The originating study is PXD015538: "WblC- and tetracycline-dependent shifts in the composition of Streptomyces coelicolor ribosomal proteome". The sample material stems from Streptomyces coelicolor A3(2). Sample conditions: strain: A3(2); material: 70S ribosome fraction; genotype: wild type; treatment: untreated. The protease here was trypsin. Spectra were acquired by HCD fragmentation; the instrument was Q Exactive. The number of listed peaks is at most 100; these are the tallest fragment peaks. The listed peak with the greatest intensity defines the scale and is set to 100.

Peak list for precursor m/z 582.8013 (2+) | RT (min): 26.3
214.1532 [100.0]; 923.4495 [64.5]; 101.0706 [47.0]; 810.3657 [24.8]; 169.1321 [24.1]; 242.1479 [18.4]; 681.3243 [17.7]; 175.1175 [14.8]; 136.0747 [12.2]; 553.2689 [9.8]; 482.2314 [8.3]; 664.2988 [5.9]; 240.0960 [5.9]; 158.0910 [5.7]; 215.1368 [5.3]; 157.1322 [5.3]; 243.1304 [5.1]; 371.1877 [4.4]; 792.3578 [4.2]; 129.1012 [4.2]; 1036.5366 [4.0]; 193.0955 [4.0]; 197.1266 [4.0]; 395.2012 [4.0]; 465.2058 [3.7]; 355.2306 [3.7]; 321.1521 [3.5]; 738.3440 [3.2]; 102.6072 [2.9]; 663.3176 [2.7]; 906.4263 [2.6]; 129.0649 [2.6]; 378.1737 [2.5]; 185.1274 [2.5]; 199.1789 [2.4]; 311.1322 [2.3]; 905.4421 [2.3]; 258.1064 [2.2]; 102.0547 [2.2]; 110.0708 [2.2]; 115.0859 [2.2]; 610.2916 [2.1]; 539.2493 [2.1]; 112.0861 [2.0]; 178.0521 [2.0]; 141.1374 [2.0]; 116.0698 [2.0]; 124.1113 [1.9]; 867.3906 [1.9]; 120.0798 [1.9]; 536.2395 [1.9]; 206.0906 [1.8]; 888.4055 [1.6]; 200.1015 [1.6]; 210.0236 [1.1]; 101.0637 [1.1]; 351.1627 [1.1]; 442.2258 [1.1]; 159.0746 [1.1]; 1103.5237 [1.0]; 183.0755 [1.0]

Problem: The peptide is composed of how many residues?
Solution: 10 residues long.

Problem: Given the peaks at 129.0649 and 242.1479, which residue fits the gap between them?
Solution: They sit 113.0830 apart, and that matches leucine or isoleucine (L/I) (residue mass 113.0841).

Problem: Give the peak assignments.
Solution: 175.1175: y1 +R; 395.2012: y3 +GY; 482.2314: y4 +S; 553.2689: y5 +A; 681.3243: y6 +Q; 810.3657: y7 +E; 923.4495: y8 +L; 1036.5366: y9 +I; 129.0649: b1 +[+57.0215]-A; 242.1479: b2 +I; 355.2306: b3 +L; 158.0910: y1-17; 321.1521: y2-17; 378.1737: y3-17; 465.2058: y4-17; 536.2395: y5-17; 663.3176: y6-18; 664.2988: y6-17; 792.3578: y7-18; 905.4421: y8-18; 906.4263: y8-17; 101.0706: a1; 214.1532: a2; 159.0746: internal AS; 200.1015: internal QA; 215.1368: internal LE-28; 240.0960: internal EQ-18; 243.1304: internal LE; 258.1064: internal EQ; 371.1877: internal LEQ; 442.2258: internal LEQA; 102.0547: immonium E; 112.0861: immonium R-17; 136.0747: immonium Y

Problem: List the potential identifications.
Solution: [+57.0215]-AILEQASGYR
Confidence: fairly confident, 85%

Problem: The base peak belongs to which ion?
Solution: At m/z 214.1532 the ion is a2, which denotes the first 2 residues (AI), charge 1+, minus CO.

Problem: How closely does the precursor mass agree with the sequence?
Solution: By calculation the m/z is 582.8040, which means an error of -4.7 ppm.

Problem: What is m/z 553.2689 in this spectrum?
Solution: m/z 553.2689 is due to y5, that is, the last 5 residues (ASGYR), charge 1+.

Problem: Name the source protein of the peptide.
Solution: Large ribosomal subunit protein bL20 (rplT, O88058), residues 16 to 25.